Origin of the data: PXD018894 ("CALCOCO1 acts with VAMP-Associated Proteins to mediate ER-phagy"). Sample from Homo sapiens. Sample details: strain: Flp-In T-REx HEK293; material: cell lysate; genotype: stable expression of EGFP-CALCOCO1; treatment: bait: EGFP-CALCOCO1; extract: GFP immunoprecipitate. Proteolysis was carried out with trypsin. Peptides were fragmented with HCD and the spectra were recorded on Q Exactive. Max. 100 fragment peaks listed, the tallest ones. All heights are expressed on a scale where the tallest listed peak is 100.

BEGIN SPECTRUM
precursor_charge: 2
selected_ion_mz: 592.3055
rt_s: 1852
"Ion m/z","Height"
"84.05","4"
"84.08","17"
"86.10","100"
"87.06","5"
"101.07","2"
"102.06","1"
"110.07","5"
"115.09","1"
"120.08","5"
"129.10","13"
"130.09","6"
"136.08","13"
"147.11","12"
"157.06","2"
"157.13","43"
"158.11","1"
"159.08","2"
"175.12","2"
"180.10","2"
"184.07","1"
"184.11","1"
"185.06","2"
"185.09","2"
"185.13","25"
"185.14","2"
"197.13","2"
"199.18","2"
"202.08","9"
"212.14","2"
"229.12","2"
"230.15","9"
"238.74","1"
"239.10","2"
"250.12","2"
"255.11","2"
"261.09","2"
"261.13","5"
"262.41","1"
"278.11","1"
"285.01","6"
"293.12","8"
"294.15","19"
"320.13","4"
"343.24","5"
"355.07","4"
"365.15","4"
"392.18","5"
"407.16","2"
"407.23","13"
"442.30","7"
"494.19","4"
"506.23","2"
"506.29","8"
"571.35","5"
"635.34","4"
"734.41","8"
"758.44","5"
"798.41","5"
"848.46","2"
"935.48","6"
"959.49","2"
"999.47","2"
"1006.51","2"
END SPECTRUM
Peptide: LASNYEVIM[Oxidation]K
Certainty: secure
Other possibilities: n/a
Formula: C52H86N12O17S | Monoisotopic mass: 1182.5955 Da | Cleavages seen: 7 of 9 | From protein: DNA-directed RNA polymerase I subunit RPA1 (POLR1A, O95602) | Species: Homo sapiens | Measured neutral mass: 1182.596 Da | Order not fixed by the main ion series: L1-A2, S3-N4
Marked peaks:
  84.05 immonium E-H2O
  84.08 immonium K-NH3
  86.10 immonium L/I
  87.06 immonium N
  102.06 immonium E
  129.10 y1-H2O
  130.09 y1-NH3
  136.08 immonium Y
  147.11 y1
  157.13 a2
  159.08 int. AS
  184.07 int. SN-H2O
  185.13 b2
  202.08 int. SN
  229.12 int. EV
  230.15 y2-CH4SO
  250.12 int. NY-CO
  261.13 int. IM[Oxidation]
  278.11 int. NY
  293.12 int. YE
  294.15 y2
  343.24 y3-CH4SO
  365.15 int. SNY
  392.18 int. YEV
  407.16 int. NYE
  407.23 y3
  442.30 y4-CH4SO
  494.19 int. SNYE
  506.29 y4
  571.35 y5-CH4SO
  635.34 y5
  734.41 y6-CH4SO
  798.41 y6
  848.46 y7-CH4SO
  999.47 y8